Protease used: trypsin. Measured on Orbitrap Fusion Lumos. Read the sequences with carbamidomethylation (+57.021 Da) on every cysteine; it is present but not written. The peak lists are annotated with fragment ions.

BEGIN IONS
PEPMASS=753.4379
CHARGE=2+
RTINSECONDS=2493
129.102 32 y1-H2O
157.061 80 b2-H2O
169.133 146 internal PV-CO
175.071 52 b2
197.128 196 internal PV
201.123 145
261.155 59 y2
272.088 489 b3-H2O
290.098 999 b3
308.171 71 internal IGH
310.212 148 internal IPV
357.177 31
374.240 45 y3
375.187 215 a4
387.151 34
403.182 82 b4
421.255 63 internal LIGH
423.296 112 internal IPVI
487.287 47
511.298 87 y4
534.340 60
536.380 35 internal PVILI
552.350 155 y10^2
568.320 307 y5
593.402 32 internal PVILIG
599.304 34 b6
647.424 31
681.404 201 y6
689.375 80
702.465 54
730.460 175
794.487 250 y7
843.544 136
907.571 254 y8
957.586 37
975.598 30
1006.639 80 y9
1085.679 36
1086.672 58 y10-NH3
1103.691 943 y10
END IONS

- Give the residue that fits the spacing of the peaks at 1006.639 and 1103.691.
  The gap equals 97.052 and corresponds to proline (P), which has a residue mass of 97.053.

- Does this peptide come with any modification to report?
  No reportable modification.

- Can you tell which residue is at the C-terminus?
  The residue is lysine (K).

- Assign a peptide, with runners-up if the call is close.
  SSDIPVILIGHINK
How sure: very strong, 99%

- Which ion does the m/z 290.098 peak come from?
  m/z 290.098 is due to b3, that is, the first 3 residues (SSD), charge 1+.

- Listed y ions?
  y2, y3, y4, y5, y6, y7, y8, y9 and y10.

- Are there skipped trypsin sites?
  None.

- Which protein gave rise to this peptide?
  DNA repair protein RadA (radA, A0A2M8TKR9), residues 209 to 222.